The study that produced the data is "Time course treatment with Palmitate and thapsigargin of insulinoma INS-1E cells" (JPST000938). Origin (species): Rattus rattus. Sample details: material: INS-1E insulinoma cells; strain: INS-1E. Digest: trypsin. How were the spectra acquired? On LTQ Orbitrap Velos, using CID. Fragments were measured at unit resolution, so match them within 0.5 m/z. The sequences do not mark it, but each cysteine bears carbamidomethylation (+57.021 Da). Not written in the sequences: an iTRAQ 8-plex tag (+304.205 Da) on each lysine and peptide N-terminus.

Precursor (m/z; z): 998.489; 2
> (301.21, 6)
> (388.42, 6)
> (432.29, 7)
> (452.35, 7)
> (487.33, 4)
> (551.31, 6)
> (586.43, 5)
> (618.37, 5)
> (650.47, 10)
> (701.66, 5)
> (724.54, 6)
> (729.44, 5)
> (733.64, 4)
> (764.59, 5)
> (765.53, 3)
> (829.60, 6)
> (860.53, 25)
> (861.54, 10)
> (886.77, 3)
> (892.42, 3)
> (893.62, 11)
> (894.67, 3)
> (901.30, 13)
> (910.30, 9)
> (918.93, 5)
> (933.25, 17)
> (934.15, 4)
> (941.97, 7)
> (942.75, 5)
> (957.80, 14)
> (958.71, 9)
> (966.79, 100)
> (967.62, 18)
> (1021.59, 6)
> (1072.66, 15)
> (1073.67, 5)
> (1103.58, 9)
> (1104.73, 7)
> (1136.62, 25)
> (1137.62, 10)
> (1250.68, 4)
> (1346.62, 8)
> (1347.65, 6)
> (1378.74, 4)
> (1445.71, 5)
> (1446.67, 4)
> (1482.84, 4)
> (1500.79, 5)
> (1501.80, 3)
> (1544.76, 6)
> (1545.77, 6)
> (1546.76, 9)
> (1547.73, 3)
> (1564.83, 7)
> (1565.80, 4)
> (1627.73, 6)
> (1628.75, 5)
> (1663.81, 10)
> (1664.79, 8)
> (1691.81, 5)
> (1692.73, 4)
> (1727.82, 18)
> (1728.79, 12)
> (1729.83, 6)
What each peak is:
  432.29 y3
  452.35 b1
  551.31 b2
  618.37 y5
  650.47 b3
  729.44 y6-NH3
  764.59 b4
  765.53 b4 iso1
  860.53 y8
  861.54 y8 iso1
  893.62 b5
  894.67 b5 iso1
  933.25 b15++
  1021.59 b7
  1103.58 y11
  1104.73 y11 iso1
  1136.62 b8
  1137.62 b8 iso1
  1250.68 b10
  1346.62 y13
  1347.65 y13 iso1
  1378.74 b11
  1445.71 y14
  1446.67 y14 iso1
  1544.76 y15
  1545.77 y15 iso1
  1546.76 b13-H2O
  1564.83 b13
  1565.80 b13 iso1
  1727.82 b14
  1728.79 b14 iso1
Peptide: M[+15.9949]VVNEGADGGQSVYHI
ID confidence: very high
Bonds covered: 12 of 15
Protein match: Adenosine 5'-monophosphoramidase HINT1 (Hint1, P62959)
Residues: 96-111
Termini: one end was not made by the enzyme
Order not shown by the fragments: G6-A7, S12-V13